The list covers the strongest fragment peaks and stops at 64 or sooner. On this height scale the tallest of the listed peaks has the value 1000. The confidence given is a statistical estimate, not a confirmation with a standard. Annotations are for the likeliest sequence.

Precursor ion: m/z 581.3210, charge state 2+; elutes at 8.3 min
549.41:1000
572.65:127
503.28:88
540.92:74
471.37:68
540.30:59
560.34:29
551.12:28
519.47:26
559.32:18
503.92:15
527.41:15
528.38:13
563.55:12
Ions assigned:
572.65 precursor-H2O++
Shortlist:
1) (tmt)-TQAGM(ox)RPR	60%
Neutral mass: 1160.627 Da

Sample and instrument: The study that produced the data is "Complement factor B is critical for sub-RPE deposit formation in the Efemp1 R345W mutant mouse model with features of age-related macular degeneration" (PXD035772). The analysed material came from Mus musculus. The digest was prepared with trypsin. MS/MS on Orbitrap Fusion Lumos, fragmentation by CID. Fragment masses are of low resolution, good to about 0.5 m/z.